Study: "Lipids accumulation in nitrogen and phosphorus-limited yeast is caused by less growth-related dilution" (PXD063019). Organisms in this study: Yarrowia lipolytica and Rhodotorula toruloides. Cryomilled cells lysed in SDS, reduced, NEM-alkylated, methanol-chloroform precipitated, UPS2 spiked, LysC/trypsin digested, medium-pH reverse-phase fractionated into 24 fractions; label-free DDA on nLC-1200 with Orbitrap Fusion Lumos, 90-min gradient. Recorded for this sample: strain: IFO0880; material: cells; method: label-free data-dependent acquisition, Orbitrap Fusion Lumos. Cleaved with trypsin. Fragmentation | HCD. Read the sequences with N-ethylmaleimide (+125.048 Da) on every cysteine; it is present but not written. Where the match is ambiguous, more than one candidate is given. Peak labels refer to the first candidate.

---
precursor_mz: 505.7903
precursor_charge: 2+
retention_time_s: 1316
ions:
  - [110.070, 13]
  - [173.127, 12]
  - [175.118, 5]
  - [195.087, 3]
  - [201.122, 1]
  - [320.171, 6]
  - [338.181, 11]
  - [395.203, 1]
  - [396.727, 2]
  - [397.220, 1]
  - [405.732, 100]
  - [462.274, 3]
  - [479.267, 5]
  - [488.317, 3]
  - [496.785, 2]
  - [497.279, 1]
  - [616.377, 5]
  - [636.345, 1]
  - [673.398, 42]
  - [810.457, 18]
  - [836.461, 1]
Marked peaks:
* 110.070 = imm H
* 173.127 = a2+
* 175.118 = y1+
* 195.087 = HG internal
* 201.122 = b2+
* 320.171 = b3-H2O+
* 338.181 = b3+
* 395.203 = b4+
* 396.727 = y7-H2O++
* 397.220 = y7-NH3++
* 405.732 = y7++
* 462.274 = y8++
* 488.317 = y4+
* 496.785 = prec-H2O++
* 497.279 = prec-NH3++
* 616.377 = y5+
* 673.398 = y6+
* 810.457 = y7+
* 836.461 = b8+
Interpretation: SIHGQTLVR (0.99)
Modifications: none; Chemical formula: C43H75N15O13; Explained intensity: 97%; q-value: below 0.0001; Precursor neutral mass: 1009.566 Da; Order not shown by the fragments: T6-V8